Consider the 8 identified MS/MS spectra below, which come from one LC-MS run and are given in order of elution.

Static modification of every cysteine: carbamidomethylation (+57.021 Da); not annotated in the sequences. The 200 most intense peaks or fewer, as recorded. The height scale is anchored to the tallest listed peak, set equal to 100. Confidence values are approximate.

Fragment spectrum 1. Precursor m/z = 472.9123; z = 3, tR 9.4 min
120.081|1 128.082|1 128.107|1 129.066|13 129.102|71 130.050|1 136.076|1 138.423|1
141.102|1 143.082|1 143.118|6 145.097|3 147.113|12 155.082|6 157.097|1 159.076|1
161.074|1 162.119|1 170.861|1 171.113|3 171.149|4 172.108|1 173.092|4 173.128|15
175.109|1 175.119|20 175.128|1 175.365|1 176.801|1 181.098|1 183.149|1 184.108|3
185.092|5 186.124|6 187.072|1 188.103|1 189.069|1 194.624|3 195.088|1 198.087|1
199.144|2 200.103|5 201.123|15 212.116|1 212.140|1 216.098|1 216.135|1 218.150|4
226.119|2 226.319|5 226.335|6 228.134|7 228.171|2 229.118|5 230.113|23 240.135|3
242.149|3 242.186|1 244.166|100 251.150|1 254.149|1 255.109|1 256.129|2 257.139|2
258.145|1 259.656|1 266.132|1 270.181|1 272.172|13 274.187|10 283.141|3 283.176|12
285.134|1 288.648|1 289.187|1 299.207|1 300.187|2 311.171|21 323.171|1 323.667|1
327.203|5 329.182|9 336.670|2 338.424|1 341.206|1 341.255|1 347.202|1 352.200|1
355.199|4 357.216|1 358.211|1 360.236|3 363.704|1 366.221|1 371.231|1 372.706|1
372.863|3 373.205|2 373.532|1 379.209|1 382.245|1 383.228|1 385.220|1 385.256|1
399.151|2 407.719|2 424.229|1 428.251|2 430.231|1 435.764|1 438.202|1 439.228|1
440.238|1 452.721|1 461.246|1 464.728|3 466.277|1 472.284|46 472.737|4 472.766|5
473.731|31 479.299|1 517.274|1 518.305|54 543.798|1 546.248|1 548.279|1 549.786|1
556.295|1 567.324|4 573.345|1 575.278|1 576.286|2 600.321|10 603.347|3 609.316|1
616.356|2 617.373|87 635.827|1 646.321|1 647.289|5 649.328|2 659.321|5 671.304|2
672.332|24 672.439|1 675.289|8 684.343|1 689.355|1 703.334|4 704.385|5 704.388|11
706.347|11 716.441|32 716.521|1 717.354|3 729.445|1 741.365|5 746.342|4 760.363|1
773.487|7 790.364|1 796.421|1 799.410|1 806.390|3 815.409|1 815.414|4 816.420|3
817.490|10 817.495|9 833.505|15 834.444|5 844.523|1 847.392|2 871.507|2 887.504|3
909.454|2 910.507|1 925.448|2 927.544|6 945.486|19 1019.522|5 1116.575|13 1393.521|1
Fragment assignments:
| m/z | ion |
|---|---|
| 129.066 | b2 |
| 172.108 | a3 |
| 175.119 | y1 |
| 200.103 | b3 |
| 266.132 | y5-17^2+ |
| 283.141 | b4-18 |
| 347.202 | y3 |
| 461.246 | y4 |
| 548.279 | y5 |
| 549.786 | y11-18^2+ |
| 609.316 | y12^2+ |
| 635.827 | y13-18^2+ |
| 649.328 | y6 |
| 706.347 | y7 |
| 834.444 | y8 |
| 1019.522 | y10 |
| 1116.575 | y11 |
Best match: GAATPGQKGTSNATR
Chance of being right: 0.90
Alternatives: none in contention
Calculated mass: 1415.7117 Da
Share of listed intensity explained: 8%
Cleavages seen: 11 of 14
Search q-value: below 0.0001
Likely co-fragmented peptide: GATVVTGGKR/2 at m/z 473.28, with b3 230.113, b4 329.182, y3 360.236, b5 428.251, y5 518.305, y6 617.373, y7 716.441, y8 817.490

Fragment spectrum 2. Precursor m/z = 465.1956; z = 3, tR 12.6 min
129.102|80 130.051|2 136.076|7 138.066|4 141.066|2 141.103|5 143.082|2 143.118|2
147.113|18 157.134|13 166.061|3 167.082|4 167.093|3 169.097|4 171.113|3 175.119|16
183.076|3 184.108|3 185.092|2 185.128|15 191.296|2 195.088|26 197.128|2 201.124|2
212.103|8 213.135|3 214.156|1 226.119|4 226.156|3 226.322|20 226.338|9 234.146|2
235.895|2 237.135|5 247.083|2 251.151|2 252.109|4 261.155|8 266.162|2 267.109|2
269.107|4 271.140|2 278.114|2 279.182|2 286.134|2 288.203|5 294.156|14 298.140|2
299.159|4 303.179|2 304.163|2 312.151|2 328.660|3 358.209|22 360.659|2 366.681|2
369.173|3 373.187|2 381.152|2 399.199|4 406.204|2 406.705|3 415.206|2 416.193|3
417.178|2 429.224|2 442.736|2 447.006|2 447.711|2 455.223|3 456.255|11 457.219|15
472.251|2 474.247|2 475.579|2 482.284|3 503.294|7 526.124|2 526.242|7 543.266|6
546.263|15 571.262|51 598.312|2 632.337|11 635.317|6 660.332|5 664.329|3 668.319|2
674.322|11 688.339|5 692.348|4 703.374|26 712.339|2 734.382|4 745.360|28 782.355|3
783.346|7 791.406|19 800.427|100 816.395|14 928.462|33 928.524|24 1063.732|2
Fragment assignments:
| m/z | ion |
|---|---|
| 175.119 | y1 |
| 213.135 | y3^2+ |
| 252.109 | b2 |
| 288.203 | y2 |
| 299.159 | y5^2+ |
| 381.152 | b3 |
| 482.284 | y4 |
| 712.339 | y6 |
Best match: NHEGDEDDGHIR
Chance of being right: 0.90
Alternatives: none in contention
Calculated mass: 1392.5654 Da
Share of listed intensity explained: 5%
Cleavages seen: 8 of 11
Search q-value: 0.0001
Likely co-fragmented peptide: HGVYNPNK/2 at m/z 464.74, with y1 147.113, b2 195.088, y2 261.155, b3 294.156, y3 358.209, b4 457.219, y4 472.251, b5 571.262, y5 635.317, b6 668.319, y6 734.382, b7 782.355, y7 791.406

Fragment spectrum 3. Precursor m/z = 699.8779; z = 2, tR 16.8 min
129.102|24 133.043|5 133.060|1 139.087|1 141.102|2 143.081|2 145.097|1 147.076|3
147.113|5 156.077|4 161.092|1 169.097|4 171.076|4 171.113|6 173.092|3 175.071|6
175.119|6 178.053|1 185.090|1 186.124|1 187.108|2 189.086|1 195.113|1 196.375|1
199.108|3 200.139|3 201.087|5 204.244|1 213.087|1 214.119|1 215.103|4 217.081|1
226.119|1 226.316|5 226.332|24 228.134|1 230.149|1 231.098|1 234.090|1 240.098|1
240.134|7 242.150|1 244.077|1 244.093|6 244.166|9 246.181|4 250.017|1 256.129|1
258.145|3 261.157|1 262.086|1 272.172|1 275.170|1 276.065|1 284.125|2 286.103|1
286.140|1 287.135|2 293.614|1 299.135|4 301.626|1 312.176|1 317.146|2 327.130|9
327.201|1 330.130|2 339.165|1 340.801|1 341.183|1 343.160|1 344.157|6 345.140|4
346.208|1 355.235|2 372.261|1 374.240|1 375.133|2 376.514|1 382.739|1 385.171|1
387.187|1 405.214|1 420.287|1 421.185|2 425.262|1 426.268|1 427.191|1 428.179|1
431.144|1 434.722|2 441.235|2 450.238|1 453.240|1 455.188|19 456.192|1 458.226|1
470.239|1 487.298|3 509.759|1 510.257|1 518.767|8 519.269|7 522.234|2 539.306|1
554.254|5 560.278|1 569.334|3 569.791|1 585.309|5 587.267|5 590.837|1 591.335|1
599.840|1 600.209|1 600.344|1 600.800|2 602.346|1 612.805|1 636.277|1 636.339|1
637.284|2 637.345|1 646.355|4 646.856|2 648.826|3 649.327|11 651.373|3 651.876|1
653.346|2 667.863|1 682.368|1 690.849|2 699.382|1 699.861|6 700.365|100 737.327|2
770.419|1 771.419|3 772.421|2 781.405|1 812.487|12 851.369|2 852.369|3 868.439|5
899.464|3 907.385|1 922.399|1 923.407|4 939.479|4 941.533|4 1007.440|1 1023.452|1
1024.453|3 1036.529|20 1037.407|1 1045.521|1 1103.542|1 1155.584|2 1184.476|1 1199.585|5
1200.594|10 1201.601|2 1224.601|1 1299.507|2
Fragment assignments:
| m/z | ion |
|---|---|
| 129.102 | y1-18 |
| 147.113 | y1 |
| 173.092 | a2 |
| 201.087 | b2 |
| 244.166 | y2 |
| 330.130 | b3 |
| 355.235 | y3-17 |
| 372.261 | y3 |
| 458.226 | b4 |
| 569.791 | b10-17^2+ |
| 587.267 | b5 |
| 590.837 | y10-18^2+ |
| 591.335 | y10-18^2+ 13C |
| 599.840 | y10^2+ |
| 600.344 | y10^2+ 13C |
| 602.346 | y5 |
| 812.487 | y7 |
| 941.533 | y8 |
| 1155.584 | b10 |
Best match: AEEKEPLTEKPK
Chance of being right: 0.90
Alternatives: none in contention
Calculated mass: 1397.7402 Da
Share of listed intensity explained: 14%
Cleavages seen: 8 of 11
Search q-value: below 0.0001
Likely co-fragmented peptide: VDCTANTNTCNK/2 at m/z 699.29, with b2 215.103, y2 261.157, b3 375.133, y3 421.185, y4 522.234, y5 636.277, y6 737.327, y7 851.369, y8 922.399, y9 1023.452

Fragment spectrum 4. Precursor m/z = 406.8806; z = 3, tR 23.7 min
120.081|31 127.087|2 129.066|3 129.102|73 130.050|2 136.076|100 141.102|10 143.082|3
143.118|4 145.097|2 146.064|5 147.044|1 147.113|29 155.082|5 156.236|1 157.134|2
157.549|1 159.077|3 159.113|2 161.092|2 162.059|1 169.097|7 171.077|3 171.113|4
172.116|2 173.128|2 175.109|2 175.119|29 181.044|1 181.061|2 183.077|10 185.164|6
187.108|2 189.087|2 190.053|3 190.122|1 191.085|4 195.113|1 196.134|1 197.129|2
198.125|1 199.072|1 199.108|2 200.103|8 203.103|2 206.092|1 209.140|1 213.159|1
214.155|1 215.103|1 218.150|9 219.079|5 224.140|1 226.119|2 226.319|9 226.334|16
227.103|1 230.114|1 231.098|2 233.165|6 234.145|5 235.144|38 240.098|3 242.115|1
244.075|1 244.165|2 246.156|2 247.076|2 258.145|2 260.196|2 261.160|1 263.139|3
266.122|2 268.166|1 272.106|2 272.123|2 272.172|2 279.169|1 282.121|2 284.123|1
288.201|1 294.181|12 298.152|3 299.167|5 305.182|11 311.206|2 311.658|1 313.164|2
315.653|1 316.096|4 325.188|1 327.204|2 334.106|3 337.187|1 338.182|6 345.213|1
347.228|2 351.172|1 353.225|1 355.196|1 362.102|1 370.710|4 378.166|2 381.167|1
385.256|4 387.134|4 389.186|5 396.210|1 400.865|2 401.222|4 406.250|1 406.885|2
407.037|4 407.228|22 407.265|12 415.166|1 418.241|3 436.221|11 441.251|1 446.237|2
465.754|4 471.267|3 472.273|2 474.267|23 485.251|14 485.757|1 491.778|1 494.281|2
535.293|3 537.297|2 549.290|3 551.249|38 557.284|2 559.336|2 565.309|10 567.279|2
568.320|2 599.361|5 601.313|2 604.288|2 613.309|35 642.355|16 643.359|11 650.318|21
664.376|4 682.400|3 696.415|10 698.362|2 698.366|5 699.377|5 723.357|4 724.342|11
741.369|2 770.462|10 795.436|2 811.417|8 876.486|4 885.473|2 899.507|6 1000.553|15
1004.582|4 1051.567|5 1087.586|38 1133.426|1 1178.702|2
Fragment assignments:
| m/z | ion |
|---|---|
| 175.119 | y1 |
| 191.085 | a2 |
| 219.079 | b2 |
| 288.201 | y2 |
| 385.256 | y3 |
| 441.251 | y8-18^2+ |
| 491.778 | y9-18^2+ |
| 535.293 | y10-18^2+ |
| 682.400 | y6-17 |
| 770.462 | y7 |
| 899.507 | y8 |
| 1000.553 | y9 |
| 1087.586 | y10 |
Best match: MSTEASARPLR
Chance of being right: 0.90
Alternatives: none in contention
Calculated mass: 1217.6187 Da
Share of listed intensity explained: 12%
Cleavages seen: 7 of 10
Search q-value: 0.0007
Likely co-fragmented peptide: YVDMSAK/2 at m/z 407.19, with y1 147.113, y2 218.150, b2 263.139, y3 305.182, b3 378.166, y4 436.221, y5 551.249, y6 650.318

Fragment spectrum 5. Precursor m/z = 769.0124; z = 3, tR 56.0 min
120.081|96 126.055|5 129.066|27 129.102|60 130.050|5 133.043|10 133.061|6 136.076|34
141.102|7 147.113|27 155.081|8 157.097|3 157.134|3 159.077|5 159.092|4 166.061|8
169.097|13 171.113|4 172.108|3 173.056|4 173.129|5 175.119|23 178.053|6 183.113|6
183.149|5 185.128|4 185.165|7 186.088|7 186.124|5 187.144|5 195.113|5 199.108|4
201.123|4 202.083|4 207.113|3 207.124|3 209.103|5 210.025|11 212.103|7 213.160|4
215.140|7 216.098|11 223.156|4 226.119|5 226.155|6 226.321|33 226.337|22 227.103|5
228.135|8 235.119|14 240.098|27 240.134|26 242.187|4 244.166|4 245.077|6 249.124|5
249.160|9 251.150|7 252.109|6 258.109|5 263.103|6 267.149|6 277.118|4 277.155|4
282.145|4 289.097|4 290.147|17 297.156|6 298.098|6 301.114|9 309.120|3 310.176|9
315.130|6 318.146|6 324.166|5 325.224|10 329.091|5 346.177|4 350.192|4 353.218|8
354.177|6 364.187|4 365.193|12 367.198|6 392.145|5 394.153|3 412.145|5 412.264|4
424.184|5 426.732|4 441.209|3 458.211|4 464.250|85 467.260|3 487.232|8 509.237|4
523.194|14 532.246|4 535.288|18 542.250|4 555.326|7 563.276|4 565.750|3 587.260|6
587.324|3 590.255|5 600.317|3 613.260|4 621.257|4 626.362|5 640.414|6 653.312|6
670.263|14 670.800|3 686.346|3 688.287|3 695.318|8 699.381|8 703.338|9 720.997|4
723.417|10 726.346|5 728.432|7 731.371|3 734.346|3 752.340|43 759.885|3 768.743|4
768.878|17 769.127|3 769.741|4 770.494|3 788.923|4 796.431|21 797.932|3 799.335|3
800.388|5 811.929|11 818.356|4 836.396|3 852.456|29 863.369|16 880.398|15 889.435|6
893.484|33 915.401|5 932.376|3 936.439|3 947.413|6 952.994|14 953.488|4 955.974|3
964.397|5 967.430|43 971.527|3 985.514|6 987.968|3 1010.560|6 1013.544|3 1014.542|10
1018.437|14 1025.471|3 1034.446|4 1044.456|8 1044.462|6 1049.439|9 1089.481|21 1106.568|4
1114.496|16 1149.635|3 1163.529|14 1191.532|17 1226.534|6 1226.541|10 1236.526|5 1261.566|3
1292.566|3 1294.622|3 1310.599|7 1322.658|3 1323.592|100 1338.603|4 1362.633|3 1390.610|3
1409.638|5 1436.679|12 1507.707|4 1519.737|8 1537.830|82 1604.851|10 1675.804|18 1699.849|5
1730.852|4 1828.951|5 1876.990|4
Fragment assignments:
| m/z | ion |
|---|---|
| 120.081 | immonium F |
| 129.102 | y1-18 |
| 133.043 | immonium C(cam) |
| 136.076 | immonium Y |
| 147.113 | y1 |
| 226.119 | internal APG |
| 228.135 | b2 |
| 289.097 | internal GCA |
| 310.176 | y2 |
| 318.146 | internal PGY |
| 365.193 | b3 |
| 367.198 | y3 |
| 392.145 | internal FDE |
| 424.184 | internal EFF |
| 458.211 | b7^2+ |
| 464.250 | y4 |
| 535.288 | y5 |
| 587.260 | b9-18^2+ |
| 695.318 | y6 |
| 752.340 | y7 |
| 800.388 | b6 |
| 863.369 | y8-17 |
| 880.398 | y8 |
| 967.430 | y9 |
| 1044.456 | b8 |
| 1114.496 | y10 |
| 1163.529 | a9 |
| 1191.532 | b9 |
| 1261.566 | y11 |
| 1310.599 | a10 |
| 1338.603 | b10 |
| 1390.610 | y12 |
Best match: INHCKFDEFFSQGCAPGYK
Chance of being right: 0.99
Alternatives: none in contention
Calculated mass: 2304.0092 Da
Share of listed intensity explained: 32%
Cleavages seen: 15 of 18
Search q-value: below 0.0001

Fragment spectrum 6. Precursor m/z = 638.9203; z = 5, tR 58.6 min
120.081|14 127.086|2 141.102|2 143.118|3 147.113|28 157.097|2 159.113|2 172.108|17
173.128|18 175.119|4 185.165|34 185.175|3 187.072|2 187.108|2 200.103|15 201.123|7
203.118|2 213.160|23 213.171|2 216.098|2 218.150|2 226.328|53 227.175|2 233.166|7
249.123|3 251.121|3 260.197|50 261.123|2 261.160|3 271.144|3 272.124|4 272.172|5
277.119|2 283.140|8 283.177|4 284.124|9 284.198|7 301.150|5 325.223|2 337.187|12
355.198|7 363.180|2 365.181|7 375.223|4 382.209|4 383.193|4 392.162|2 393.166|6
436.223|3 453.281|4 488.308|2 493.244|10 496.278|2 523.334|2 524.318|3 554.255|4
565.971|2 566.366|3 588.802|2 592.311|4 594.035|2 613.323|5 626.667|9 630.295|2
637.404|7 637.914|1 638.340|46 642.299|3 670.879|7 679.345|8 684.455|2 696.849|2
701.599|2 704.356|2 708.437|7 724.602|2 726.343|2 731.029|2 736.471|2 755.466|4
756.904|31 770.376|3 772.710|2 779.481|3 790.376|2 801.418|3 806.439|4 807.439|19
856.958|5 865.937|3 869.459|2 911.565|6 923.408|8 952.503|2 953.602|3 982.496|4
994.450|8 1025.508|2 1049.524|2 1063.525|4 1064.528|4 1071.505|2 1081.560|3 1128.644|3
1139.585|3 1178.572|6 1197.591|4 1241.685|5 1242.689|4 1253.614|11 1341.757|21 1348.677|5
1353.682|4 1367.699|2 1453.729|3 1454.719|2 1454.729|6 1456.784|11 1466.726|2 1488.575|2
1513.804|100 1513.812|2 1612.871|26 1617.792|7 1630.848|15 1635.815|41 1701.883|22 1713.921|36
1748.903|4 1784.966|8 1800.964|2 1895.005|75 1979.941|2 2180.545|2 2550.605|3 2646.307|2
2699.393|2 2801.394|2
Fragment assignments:
| m/z | ion |
|---|---|
| 120.081 | immonium F |
| 175.119 | y1 |
| 233.166 | a2 |
| 261.160 | b2 |
| 613.323 | y5 |
| 642.299 | y11^2+ |
| 726.343 | y13^2+ |
| 772.710 | y21^3+ |
| 1071.505 | y9 |
| 1979.941 | y18 |
| 2801.394 | y26 |
Best match: IFEGVLESHAKPESSKPAPDWGSQGPFHR
Chance of being right: 0.90
Alternatives: none in contention
Calculated mass: 3189.5632 Da
Share of listed intensity explained: 4%
Cleavages seen: 9 of 28
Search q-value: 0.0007
Likely co-fragmented peptide: IVAPGKGILAADESVGSMAK/3 at m/z 638.68, with y1 147.113, b2 213.160, y2 218.150, b3 284.198, y4 436.223, y5 493.244, b6 566.366, y6 592.311, y7 679.345, b8 736.471, y9 923.408, y10 994.450, y12 1178.572, y14 1348.677, y17 1630.848, y18 1701.883

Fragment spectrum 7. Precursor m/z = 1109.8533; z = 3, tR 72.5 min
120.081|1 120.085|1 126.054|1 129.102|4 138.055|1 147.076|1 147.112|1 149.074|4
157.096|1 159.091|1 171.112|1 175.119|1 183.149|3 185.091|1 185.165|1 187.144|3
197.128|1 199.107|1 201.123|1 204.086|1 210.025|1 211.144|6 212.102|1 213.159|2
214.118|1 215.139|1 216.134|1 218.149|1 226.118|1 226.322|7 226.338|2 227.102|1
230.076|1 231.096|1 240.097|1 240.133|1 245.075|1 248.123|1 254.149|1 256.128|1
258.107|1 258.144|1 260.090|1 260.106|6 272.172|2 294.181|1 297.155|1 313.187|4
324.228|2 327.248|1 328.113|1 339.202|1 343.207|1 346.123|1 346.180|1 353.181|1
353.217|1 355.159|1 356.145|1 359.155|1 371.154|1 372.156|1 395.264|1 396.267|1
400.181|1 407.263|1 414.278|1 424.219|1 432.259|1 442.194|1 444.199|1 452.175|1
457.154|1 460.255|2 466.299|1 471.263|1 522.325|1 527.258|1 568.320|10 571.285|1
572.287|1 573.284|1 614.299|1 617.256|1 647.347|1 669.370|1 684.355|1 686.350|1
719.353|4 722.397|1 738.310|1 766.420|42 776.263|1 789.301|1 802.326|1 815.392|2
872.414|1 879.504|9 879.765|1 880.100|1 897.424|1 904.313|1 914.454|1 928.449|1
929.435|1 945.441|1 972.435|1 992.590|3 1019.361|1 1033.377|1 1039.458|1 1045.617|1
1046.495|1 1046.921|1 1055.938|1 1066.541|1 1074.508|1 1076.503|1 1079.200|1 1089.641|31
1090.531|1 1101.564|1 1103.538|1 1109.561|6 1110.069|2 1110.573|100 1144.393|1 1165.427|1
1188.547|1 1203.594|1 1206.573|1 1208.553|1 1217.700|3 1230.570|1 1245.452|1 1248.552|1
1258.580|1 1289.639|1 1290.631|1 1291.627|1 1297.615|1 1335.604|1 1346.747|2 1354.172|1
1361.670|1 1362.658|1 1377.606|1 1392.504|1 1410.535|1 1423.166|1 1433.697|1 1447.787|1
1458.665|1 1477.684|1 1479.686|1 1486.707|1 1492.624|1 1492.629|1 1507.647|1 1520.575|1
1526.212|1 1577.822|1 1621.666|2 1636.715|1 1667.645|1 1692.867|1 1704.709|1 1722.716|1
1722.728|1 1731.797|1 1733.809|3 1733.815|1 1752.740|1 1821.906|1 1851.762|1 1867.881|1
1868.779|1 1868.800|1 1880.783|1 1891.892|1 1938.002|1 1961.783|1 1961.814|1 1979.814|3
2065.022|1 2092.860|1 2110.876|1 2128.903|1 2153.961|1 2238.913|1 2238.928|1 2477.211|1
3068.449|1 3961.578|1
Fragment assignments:
| m/z | ion |
|---|---|
| 120.081 | immonium F |
| 157.096 | internal PS-28 |
| 171.112 | internal PT-28 |
| 175.119 | y1 |
| 183.149 | internal PL-28 |
| 185.091 | internal PS |
| 199.107 | internal PT |
| 211.144 | internal PL |
| 216.134 | internal SK |
| 226.118 | internal QP |
| 227.102 | internal PE |
| 231.096 | internal ET |
| 240.097 | internal EQ-18 |
| 240.133 | internal AAP |
| 245.075 | internal DE |
| 256.128 | internal TPG |
| 258.107 | internal EQ |
| 260.106 | b2 |
| 272.172 | y2 |
| 297.155 | internal PGAA |
| 313.187 | internal PSK |
| 324.228 | internal PLL |
| 328.113 | internal DET-18 |
| 339.202 | internal QPL |
| 343.207 | y3 |
| 346.123 | internal DET |
| 353.181 | internal PTPG |
| 355.159 | internal EQP |
| 356.145 | internal PEE |
| 359.155 | internal TEQ |
| 424.219 | internal PTPGA |
| 460.255 | internal PSKF |
| 471.263 | y5 |
| 522.325 | internal PLLPT |
| 568.320 | y6 |
| 572.287 | b5 |
| 617.256 | internal PEEGGF |
| 669.370 | y7 |
| 686.350 | internal PSKFPE |
| 719.353 | b6 |
| 766.420 | y8 |
| 879.504 | y9 |
| 945.441 | b8 |
| 992.590 | y10 |
| 1046.921 | b19-18^2+ |
| 1055.938 | b19^2+ |
| 1089.641 | y11 |
| 1188.547 | b11 |
| 1217.700 | y12 |
| 1335.604 | b12 |
| 1346.747 | y13 |
| 1447.787 | y14 |
| 1477.684 | y28-17^2+ |
| 1507.647 | b14 |
| 1526.212 | y29-17^2+ |
| 1880.783 | b17 |
| 2092.860 | b19-18 |
| 2110.876 | b19 |
| 2238.928 | b20 |
| 3068.449 | y29 |
Best match: MQPSKFPEEGGFGDEDETEQPLLPTPGAAPR
Chance of being right: 0.99
Alternatives: none in contention
Calculated mass: 3326.5401 Da
Share of listed intensity explained: 44%
Cleavages seen: 20 of 30
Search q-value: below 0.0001

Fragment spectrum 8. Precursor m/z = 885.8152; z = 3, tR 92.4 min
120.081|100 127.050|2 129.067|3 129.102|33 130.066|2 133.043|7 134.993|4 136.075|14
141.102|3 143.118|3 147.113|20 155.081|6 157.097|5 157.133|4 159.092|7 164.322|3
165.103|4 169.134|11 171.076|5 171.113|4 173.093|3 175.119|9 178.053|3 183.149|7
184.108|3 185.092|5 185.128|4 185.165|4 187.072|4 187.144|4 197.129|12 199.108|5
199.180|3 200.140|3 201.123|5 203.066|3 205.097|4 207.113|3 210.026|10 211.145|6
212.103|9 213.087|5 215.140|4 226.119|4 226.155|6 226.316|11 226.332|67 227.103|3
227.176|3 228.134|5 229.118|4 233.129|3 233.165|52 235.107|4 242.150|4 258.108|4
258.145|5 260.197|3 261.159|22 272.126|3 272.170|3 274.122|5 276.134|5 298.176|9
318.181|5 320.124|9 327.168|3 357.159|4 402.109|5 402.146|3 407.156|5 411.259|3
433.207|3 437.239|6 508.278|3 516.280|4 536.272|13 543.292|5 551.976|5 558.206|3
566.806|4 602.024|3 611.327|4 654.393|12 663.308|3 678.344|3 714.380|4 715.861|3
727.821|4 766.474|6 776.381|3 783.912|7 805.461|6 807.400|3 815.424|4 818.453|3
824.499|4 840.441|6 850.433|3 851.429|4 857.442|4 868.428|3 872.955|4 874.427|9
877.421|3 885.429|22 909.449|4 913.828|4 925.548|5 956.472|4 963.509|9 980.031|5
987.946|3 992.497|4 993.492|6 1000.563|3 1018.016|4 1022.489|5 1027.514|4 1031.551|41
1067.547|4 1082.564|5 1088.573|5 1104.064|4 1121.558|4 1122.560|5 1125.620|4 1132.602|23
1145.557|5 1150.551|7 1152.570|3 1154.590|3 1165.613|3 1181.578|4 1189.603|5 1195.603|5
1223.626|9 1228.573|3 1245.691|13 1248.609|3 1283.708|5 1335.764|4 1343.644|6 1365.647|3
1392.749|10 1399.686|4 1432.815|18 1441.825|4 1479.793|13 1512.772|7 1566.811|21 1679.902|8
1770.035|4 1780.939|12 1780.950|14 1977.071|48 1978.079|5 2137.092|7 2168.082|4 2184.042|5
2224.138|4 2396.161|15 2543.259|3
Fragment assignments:
| m/z | ion |
|---|---|
| 136.075 | immonium Y |
| 169.134 | a2 |
| 175.119 | y1 |
| 197.129 | b2 |
| 272.170 | y2 |
| 298.176 | a3 |
| 654.393 | y6 |
| 678.344 | b7 |
| 824.499 | y8 |
| 850.433 | b9 |
| 925.548 | y9 |
| 963.509 | b10 |
| 1125.620 | y11 |
| 1223.626 | b12 |
| 1335.764 | y13 |
| 1432.815 | y14 |
Best match: VPEPSPATALPYPPLEATGLPSVVPR
Chance of being right: 0.90
Alternatives: none in contention
Calculated mass: 2654.4320 Da
Share of listed intensity explained: 11%
Cleavages seen: 12 of 25
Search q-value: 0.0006

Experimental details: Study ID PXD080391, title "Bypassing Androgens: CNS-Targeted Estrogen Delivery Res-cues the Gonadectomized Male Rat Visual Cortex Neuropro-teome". Taxon: Rattus norvegicus. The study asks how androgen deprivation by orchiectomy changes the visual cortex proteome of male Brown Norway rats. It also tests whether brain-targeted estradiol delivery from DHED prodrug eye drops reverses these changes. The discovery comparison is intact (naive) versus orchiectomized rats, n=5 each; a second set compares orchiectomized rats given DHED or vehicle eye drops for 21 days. The sample: strain: Brown Norway; material: visual cortex; treatment: orchiectomy. The proteins were cleaved with trypsin. Instrument | Orbitrap Exploris 480.